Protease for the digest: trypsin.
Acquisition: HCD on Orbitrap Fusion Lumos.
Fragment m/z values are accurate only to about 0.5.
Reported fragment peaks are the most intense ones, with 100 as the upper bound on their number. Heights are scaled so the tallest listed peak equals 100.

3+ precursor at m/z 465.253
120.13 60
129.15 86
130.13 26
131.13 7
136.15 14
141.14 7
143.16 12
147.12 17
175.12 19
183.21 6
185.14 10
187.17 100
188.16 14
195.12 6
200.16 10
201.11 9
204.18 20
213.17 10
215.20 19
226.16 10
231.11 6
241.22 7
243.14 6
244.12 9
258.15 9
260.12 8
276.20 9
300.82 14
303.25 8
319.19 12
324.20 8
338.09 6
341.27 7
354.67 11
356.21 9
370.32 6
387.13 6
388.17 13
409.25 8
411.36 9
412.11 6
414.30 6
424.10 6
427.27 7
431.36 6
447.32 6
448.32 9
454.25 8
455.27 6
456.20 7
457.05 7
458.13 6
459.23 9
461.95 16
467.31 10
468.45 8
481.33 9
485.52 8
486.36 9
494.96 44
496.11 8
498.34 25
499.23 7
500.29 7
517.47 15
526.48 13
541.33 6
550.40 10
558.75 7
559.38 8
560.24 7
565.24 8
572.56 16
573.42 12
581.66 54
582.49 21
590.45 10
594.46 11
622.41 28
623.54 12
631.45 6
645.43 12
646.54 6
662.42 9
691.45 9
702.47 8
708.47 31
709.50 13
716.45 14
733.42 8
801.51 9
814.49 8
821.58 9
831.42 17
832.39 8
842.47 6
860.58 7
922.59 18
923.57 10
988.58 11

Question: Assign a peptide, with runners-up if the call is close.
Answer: TLQETINQYKR (prob. 99%)

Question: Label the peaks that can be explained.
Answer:
187.17,a2
708.47,y5
175.12,y1
215.20,b2
922.59,y7
461.95,y7(2+)
136.15,imm(Y)
526.48,y8(2+)
709.50,y5+i
594.46,y4
354.67,y5(2+)
590.45,y9(2+)
923.57,y7+i
821.58,y6
411.36,y6(2+)
448.32,y3-H2O
303.25,y2
454.25,b4-H2O

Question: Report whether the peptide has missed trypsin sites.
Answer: 1, C-terminal to K10.

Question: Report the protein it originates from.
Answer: Uncharacterized protein (A0A913XCH2), residues 1944 to 1954 (shared; other genes: 1).